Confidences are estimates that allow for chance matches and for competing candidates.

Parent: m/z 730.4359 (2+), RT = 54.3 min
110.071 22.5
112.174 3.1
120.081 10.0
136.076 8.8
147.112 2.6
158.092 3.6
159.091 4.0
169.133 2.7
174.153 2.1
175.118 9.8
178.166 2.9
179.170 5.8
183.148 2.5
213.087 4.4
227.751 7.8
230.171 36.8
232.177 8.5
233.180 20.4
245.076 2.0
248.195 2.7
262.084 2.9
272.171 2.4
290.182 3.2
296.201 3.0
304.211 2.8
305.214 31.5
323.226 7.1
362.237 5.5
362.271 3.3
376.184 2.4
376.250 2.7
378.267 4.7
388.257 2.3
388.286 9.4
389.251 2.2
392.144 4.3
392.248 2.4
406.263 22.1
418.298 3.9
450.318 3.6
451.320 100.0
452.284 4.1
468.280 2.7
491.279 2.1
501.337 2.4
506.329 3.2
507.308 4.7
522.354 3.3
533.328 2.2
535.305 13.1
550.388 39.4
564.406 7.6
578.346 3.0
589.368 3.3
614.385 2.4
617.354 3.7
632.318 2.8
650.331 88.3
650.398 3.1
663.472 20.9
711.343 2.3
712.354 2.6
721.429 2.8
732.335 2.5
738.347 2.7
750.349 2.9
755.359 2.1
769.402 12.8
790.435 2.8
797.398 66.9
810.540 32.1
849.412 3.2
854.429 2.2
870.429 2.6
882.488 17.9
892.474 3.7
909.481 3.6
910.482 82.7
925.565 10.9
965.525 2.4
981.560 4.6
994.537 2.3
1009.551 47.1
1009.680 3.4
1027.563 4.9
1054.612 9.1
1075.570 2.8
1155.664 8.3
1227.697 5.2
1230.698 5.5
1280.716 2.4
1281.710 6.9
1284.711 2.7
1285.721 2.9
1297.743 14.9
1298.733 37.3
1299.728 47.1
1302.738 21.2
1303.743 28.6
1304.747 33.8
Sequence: (+304.21)-TEDFLVK(+304.21), very high, 99%
Modifications: a TMTpro tag on the N-terminus and a TMTpro tag on K7; Chemical formula: C55[13C]14H112N10[15N]4O19; Theoretical neutral mass: 1458.8579 Da; Bonds covered: 6 of 6; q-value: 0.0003; Source protein: Calmodulin-regulated spectrin-associated protein 1 (CAMSAP1, Q5T5Y3); Position in protein: 954-960; Measured neutral mass: 1458.857 Da; Residues the ladder does not order: none
Marked peaks:
120.081 Imm-F
245.076 internal-ED
305.214 intact tag
376.184 internal-DFL
378.267 a1
392.144 internal-EDF
406.263 b1
451.320 y1
507.308 a2
535.305 b2
550.388 y2
632.318 b3-H2O
650.331 b3
663.472 y3
721.429 precursor-H2O^2
769.402 a4
797.398 b4
810.540 y4
882.488 a5
892.474 b5-H2O
910.482 b5
925.565 y5
981.560 a6
1009.551 b6
1054.612 y6

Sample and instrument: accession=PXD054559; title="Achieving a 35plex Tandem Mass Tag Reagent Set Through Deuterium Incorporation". The material is from Homo sapiens. Sample conditions: material: cells. Digested with trypsin. Which fragmentation method? HCD.